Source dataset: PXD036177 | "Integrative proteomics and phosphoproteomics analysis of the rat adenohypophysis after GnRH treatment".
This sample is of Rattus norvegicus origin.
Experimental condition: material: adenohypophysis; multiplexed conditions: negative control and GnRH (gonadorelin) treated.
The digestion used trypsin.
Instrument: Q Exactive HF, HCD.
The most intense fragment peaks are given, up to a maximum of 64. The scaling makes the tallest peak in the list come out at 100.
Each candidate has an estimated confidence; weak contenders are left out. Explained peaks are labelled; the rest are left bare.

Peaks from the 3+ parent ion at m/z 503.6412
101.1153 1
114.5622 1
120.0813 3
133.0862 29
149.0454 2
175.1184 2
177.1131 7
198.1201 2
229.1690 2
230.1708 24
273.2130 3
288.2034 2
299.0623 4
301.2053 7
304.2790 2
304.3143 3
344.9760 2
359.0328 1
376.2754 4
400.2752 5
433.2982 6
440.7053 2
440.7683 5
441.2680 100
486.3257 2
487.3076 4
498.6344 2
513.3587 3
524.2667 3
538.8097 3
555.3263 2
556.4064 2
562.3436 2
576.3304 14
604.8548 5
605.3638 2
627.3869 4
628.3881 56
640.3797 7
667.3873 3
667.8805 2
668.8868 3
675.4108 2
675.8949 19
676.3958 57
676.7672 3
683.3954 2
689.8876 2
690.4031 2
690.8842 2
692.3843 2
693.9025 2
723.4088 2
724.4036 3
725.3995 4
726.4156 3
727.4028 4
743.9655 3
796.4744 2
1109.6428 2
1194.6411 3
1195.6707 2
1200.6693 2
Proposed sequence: no peptide assigned
Precursor neutral mass: 1507.902 Da